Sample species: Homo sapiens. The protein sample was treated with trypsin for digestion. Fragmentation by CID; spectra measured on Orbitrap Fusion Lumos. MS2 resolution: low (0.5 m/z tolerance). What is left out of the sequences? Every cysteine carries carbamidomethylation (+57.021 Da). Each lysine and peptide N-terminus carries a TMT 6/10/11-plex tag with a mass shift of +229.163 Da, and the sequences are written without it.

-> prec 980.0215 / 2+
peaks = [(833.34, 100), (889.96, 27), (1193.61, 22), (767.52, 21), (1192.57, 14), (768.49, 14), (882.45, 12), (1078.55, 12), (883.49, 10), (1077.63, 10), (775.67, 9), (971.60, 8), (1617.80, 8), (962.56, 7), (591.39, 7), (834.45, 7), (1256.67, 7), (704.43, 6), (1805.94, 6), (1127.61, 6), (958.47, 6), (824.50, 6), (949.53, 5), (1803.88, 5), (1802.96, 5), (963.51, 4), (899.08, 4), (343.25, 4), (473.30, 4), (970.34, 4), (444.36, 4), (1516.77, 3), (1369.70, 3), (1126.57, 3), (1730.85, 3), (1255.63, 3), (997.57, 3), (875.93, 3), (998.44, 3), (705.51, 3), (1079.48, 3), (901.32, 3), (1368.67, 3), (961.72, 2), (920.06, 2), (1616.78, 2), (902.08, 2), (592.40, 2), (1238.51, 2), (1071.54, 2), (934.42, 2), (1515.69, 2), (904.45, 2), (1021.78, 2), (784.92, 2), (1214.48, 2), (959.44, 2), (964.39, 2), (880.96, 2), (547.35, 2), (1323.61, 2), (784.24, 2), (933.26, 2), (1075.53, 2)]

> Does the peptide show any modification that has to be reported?
No, none.

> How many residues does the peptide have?
It contains 12 residues.

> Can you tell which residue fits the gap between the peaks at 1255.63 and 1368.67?
The distance between the peaks is 113.04, which fits the residue mass of leucine or isoleucine (L/I), 113.08.

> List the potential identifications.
{"LTFLEEDDKDLY": "confident"}

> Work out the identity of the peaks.
343.25: b1
444.36: b2
591.39: b3
592.40: b3 M+1
704.43: b4
705.51: b4 M+1
767.52: y4
768.49: y4 M+1
775.67: b9^2
833.34: b5 or b10^2
882.45: y5
889.96: b11^2
962.56: b6
963.51: b6 M+1
997.57: y6
1077.63: b7
1126.57: y7
1192.57: b8
1238.51: y8-17
1255.63: y8
1368.67: y9
1515.69: y10
1616.78: y11

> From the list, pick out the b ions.
b1, b2, b3, b4, b6, b7, b8, b9 and b11.

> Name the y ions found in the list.
y4, y5, y6, y7, y8, y9, y10 and y11.

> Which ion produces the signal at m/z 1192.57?
Peak at m/z 1192.57, assigned b8: the first 8 residues (LTFLEEDD), charge 1+.